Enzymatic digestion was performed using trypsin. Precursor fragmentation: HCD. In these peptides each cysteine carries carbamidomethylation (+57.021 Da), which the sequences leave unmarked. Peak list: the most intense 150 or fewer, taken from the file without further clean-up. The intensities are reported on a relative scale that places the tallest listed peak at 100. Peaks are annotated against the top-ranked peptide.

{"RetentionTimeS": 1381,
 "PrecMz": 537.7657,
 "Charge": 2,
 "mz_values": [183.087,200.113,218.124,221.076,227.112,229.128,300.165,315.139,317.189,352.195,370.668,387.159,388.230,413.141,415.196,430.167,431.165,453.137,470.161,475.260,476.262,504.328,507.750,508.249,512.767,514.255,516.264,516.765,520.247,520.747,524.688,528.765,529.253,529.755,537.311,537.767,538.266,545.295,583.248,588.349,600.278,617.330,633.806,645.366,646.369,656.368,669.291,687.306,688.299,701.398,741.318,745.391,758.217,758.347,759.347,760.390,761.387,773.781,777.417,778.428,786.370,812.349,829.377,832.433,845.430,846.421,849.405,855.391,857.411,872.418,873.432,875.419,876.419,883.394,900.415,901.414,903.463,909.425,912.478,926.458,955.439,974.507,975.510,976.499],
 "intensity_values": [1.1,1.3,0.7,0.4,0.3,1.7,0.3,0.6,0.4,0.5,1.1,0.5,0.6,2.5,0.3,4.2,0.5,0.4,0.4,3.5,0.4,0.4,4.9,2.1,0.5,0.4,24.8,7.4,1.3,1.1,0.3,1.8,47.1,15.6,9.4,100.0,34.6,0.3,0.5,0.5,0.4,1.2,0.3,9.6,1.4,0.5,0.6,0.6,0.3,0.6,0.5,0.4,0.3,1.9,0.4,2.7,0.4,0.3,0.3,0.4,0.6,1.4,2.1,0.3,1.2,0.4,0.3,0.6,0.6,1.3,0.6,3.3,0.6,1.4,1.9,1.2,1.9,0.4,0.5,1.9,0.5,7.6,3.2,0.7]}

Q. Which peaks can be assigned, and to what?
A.
317.189  y(3)
388.230  y(4)
475.260  y(5)
588.349  y(6)
645.366  y(7)
760.390  y(8)
875.419  y(9)
200.113  b(1)
315.139  b(2)
430.167  b(3)
600.278  b(5)
687.306  b(6)
758.347  b(7)
829.377  b(8)
415.196  b(8) 2+
900.415  b(9)
229.128  y(2)-NH3
300.165  y(3)-NH3
857.411  y(9)-H2O
413.141  b(3)-NH3
470.161  b(4)-NH3
583.248  b(5)-NH3
669.291  b(6)-H2O
741.318  b(7)-NH3
370.668  b(7)-H2O 2+
812.349  b(8)-NH3
883.394  b(9)-NH3
872.418  a(9)
528.765  precursor-H2O 2+
529.253  precursor-NH3 2+
537.767  precursor 2+
476.262  y(5) iso1
529.755  precursor-NH3 2+ iso1
538.266  precursor 2+ iso1
646.369  y(7) iso1
759.347  b(7) iso1
761.387  y(8) iso1
876.419  y(9) iso1
901.414  b(9) iso1

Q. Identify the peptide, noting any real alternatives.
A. [Carbamyl]-RDDGLSAAAR (near certain, 99%)

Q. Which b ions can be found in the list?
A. b1, b2, b3, b5, b6, b7, b8 and b9.

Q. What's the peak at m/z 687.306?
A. m/z: 687.306 | Ion: b(6) | Description: the first 6 residues (RDDGLS), charge 1+